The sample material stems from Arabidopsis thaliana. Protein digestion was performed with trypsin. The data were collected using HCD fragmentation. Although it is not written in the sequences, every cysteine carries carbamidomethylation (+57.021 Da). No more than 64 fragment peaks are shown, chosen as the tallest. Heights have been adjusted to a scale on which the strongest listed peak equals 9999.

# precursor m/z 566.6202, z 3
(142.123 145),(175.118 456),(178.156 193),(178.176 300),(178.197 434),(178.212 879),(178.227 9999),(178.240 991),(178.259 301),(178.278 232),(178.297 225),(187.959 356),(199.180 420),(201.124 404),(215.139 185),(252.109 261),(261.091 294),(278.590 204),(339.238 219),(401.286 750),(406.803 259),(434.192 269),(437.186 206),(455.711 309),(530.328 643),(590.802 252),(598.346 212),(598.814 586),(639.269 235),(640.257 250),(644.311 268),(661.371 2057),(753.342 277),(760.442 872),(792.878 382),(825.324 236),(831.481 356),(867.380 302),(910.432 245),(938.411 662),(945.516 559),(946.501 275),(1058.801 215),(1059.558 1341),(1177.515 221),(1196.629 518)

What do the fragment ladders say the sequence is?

Precursor m/z 566.6202, charge 3+, neutral mass 1696.839 Da.

y series, read from the C-terminus, starting from water plus a proton (19.018):
y1 175.118: +156.100 = R
y3 401.286: +226.168 = perhaps L/I + L/I
y4 530.328: +129.042 = E
y5 661.371: +131.043 = M
y6 760.442: +99.071 = V
y7 831.481: +71.039 = A
y8 945.516: +114.035 = N
y9 1059.558: +114.042 = N
y10 1196.629: +137.071 = H
Taking the last y ion from MH+ leaves 501.22 = residues left unassigned

b-ion ladder, read starting at the N-terminus, from a single proton (1.007):
b(n) 753.342: +752.335 = residues left unassigned
b(n) 867.380: +114.038 = N
b(n) 938.411: +71.031 = A

Putting the steps together: [501.22 Da]HNNAVME[226.168 Da]R. This is not a full sequence.

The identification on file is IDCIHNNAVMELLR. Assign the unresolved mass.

Gap 501.22 -> IDC[+57.0215]I (501.226)
Gap 226.168 -> LL (226.168)
The whole peptide comes to 1696.839 Da, against 1696.839 measured.

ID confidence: near certain
Peak identities:
  661.371 y5
  1059.558 y9
  760.442 y6
  401.286 y3
  938.411 b8
  530.328 y4
  598.814 y10++
  945.516 y8
  1196.629 y10
  175.118 y1
  201.124 a2
  792.878 y13++
  831.481 y7
  867.380 b7
  753.342 b6
  434.192 b7++
  437.186 HNNA internal